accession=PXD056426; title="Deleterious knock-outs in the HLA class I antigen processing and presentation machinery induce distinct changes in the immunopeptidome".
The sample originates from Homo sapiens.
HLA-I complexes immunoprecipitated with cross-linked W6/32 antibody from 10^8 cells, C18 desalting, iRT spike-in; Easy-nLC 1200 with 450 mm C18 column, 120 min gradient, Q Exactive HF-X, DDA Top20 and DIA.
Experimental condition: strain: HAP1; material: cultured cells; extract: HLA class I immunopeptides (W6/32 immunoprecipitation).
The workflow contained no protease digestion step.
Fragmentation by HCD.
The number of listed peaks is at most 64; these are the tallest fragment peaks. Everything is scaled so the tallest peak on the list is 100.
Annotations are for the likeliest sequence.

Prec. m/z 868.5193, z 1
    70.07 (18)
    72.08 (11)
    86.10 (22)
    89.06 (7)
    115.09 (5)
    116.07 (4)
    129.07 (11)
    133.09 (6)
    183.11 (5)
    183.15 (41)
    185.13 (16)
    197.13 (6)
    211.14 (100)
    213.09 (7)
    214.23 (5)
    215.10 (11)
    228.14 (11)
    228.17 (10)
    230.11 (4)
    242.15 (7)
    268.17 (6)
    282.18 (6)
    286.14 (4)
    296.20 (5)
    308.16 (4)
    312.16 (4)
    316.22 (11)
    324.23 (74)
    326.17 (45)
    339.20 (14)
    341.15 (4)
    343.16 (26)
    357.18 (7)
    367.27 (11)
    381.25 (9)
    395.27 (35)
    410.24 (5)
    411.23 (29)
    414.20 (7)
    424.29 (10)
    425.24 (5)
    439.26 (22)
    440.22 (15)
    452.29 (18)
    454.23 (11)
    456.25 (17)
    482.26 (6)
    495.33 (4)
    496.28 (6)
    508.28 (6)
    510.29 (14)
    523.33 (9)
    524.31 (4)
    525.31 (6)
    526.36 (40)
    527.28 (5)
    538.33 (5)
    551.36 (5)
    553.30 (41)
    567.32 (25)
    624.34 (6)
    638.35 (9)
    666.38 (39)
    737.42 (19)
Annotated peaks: y3 = 316.22, y5 = 526.36, b2 = 129.07, b3 = 228.14, b4 = 343.16, b5 = 440.22, b6 = 553.30, b7 = 666.38, b8 = 737.42, y2-H2O = 185.13, a6 = 525.31, int. AVD = 286.14, int. VDP = 312.16, int. PLL = 324.23, int. DPL = 326.17, int. PLLA = 395.27, int. VDPL = 425.24, int. DPLL = 439.26, imm P = 70.07, imm V = 72.08, imm L/I = 86.10
Putative IDs: {"GAVDPLLAL": 0.98}
Modifications: none
Formula: C40H69N9O12
Calculated monoisotopic mass: 867.5066 Da
Error: +6.3 ppm
Matched intensity: 49%
Cleavages seen: 7 of 8
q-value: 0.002
From protein: Importin subunit alpha-1 (KPNA2, P52292)
Organism: Homo sapiens
Neutral mass: 867.512 Da
Order taken from the database: G1-A2